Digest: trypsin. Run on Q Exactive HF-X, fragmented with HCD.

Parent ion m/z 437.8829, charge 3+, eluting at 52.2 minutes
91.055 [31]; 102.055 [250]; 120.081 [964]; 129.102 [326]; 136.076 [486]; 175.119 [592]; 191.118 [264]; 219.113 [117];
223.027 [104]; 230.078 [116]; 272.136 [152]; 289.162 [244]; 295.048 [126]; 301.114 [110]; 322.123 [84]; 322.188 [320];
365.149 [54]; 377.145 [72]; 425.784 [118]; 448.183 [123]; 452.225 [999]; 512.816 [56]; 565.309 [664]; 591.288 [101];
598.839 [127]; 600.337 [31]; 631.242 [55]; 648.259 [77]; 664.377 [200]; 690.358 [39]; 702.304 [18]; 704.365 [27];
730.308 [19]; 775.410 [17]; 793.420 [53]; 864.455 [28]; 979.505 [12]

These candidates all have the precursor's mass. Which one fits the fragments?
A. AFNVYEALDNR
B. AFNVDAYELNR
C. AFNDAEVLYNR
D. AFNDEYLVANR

C, peptide AFNDAEVLYNR. Tally of matched b and y ions: 3 for A, 3 for B, 10 for C and 5 for D.

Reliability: high, 99%
Matched peaks: y3+ (452.225) | immonium F (120.081) | y4+ (565.309) | y1+ (175.119) | immonium Y (136.076) | a2+ (191.118) | immonium E (102.055) | y2+ (289.162) | y5+ (664.377) | y2-NH3+ (272.136) | b4+ (448.183) | b2+ (219.113) | int ND (230.078) | int NDA (301.114) | b6+ (648.259) | int FND (377.145) | b6-NH3+ (631.242) | y6+ (793.420) | y7+ (864.455) | b7-NH3+ (730.308) | y6-H2O+ (775.410)